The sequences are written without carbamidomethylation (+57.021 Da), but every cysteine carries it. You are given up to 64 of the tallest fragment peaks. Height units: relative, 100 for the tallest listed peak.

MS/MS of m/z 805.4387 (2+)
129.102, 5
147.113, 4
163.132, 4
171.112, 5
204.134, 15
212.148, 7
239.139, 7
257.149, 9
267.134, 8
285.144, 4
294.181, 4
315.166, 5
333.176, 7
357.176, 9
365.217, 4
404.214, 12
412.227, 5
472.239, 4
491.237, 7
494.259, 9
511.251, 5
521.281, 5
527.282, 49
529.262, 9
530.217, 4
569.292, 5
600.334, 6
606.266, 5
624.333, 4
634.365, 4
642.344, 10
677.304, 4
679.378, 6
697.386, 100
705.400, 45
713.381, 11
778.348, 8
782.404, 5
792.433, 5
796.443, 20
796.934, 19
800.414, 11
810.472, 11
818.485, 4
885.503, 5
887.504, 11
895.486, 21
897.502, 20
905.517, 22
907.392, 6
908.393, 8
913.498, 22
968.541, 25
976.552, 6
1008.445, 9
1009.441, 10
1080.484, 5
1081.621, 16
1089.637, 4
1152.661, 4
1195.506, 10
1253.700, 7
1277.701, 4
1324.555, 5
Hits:
  [+42.0106]-KADTALASIPPVAEGK: probable, 90%
Error: -5.9 ppm; Bonds covered: 13 of 15; Protein match: OTU domain-containing protein 4 (OTUD4, Q01804); Position in protein: 945-960; Taxon: Homo sapiens; Neutral mass: 1608.863 Da
Fragment annotation:
m/z 147.113: y(1)
m/z 204.134: y(2)
m/z 333.176: y(3)
m/z 404.214: y(4)
m/z 600.334: y(6)
m/z 697.386: y(7)
m/z 810.472: y(8)
m/z 897.502: y(9)
m/z 968.541: y(10)
m/z 1081.621: y(11)
m/z 1152.661: y(12)
m/z 1253.700: y(13)
m/z 171.112: b(1)
m/z 357.176: b(3)
m/z 529.262: b(5)
m/z 642.344: b(6)
m/z 713.381: b(7)
m/z 800.414: b(8)
m/z 913.498: b(9)
m/z 1277.701: b(13)
m/z 129.102: y(1)-H2O
m/z 315.166: y(3)-H2O
m/z 679.378: y(7)-H2O
m/z 511.251: b(5)-H2O
m/z 624.333: b(6)-H2O
m/z 782.404: b(8)-H2O
m/z 895.486: b(9)-H2O
m/z 885.503: a(9)
m/z 796.443: p-H2O^2+
m/z 796.934: p-NH3^2+
m/z 294.181: internal PPV
m/z 365.217: internal PPVA
m/z 494.259: internal PPVAE

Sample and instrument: Sample origin: Homo sapiens. The sample was digested using trypsin. The spectra were recorded with HCD fragmentation.